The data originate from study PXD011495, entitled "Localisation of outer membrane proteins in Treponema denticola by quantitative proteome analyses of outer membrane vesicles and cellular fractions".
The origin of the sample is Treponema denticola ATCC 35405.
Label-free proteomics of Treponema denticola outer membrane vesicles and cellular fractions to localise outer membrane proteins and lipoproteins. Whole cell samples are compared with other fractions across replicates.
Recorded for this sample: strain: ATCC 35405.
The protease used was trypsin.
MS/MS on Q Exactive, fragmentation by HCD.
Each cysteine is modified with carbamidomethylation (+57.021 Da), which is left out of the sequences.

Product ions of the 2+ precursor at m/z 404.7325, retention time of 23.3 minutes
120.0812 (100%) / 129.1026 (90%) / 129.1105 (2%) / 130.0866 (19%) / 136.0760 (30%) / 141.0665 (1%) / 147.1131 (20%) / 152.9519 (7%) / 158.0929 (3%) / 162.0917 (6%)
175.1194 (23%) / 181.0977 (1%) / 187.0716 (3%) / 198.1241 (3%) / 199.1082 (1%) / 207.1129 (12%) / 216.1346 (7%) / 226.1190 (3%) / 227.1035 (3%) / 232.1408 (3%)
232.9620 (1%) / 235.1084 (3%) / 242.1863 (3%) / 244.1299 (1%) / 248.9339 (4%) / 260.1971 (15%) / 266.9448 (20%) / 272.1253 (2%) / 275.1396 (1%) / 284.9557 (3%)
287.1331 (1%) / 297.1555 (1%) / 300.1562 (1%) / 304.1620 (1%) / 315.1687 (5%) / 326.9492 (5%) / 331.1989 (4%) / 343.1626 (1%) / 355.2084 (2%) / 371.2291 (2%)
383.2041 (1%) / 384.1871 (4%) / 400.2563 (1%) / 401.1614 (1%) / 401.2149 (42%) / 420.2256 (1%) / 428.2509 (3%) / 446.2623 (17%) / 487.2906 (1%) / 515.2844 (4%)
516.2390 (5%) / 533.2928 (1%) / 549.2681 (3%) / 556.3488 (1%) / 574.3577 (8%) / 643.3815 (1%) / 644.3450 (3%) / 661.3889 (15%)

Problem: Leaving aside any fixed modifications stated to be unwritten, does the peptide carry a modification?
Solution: No modification to report.

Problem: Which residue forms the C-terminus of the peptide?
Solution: K (lysine).

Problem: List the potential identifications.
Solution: FSKGELK, 0.99

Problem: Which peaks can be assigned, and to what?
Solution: y1 at 147.1131 | y2 at 260.1971 | y4 at 446.2623 | y5 at 574.3577 | y6 at 661.3889 | y6 2+ at 331.1989 | b2 at 235.1084 | b4 at 420.2256 | b5 at 549.2681 | b5 2+ at 275.1396 | y1-H2O at 129.1026 | y1-NH3 at 130.0866 | y2-H2O at 242.1863 | y3-H2O at 371.2291 | y4-H2O at 428.2509 | y5-H2O at 556.3488 | y6-H2O at 643.3815 | b6-H2O at 644.3450 | a2 at 207.1129 | int GE at 187.0716 | int SK-H2O at 198.1241 | int SK at 216.1346 | int KGE-H2O at 297.1555 | int GEL at 300.1562 | int KGE at 315.1687 | imm F at 120.0812

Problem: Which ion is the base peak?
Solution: The signal at m/z 120.0812 is annotated imm F: the immonium ion of phenylalanine.